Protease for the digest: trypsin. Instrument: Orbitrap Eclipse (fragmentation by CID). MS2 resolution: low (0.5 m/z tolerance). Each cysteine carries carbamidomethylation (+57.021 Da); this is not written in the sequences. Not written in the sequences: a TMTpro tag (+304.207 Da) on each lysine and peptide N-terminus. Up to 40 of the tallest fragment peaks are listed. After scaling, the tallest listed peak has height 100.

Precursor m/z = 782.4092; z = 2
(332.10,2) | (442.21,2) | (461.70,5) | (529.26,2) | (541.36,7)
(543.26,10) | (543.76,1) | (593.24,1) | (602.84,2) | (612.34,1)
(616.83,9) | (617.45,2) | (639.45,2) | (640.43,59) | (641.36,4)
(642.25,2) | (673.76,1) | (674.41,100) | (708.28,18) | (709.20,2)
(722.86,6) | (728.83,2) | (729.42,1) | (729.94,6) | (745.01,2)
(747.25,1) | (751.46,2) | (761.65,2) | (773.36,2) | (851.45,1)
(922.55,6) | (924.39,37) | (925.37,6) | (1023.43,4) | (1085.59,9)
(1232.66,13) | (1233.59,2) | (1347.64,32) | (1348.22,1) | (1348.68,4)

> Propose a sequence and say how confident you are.
HVVPGGAYFDPT
Match confidence: 99%

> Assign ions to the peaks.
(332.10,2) [y3] | (442.21,2) [?] | (461.70,5) [b7^2] | (529.26,2) [?] | (541.36,7) [b2]
(543.26,10) [b8^2] | (543.76,1) [?] | (593.24,1) [?] | (602.84,2) [?] | (612.34,1) [?]
(616.83,9) [b9^2] | (617.45,2) [?] | (639.45,2) [?] | (640.43,59) [b3] | (641.36,4) [b3+i]
(642.25,2) [?] | (673.76,1) [?] | (674.41,100) [b10^2] | (708.28,18) [?] | (709.20,2) [?]
(722.86,6) [b11^2] | (728.83,2) [?] | (729.42,1) [?] | (729.94,6) [?] | (745.01,2) [?]
(747.25,1) [?] | (751.46,2) [?] | (761.65,2) [?] | (773.36,2) [?] | (851.45,1) [b6]
(922.55,6) [b7] | (924.39,37) [y9] | (925.37,6) [y9+i] | (1023.43,4) [y10] | (1085.59,9) [b8]
(1232.66,13) [b9] | (1233.59,2) [b9+i] | (1347.64,32) [b10] | (1348.22,1) [?] | (1348.68,4) [?]

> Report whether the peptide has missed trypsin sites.
No, none.

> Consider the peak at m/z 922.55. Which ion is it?
The peak at m/z 922.55 comes from b7, that is, the first 7 residues (HVVPGGA), charge 1+.

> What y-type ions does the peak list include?
y3, y9 and y10.

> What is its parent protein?
Aldehyde dehydrogenase (KY5_2591, A0A291Q7D2), residues 382 to 393.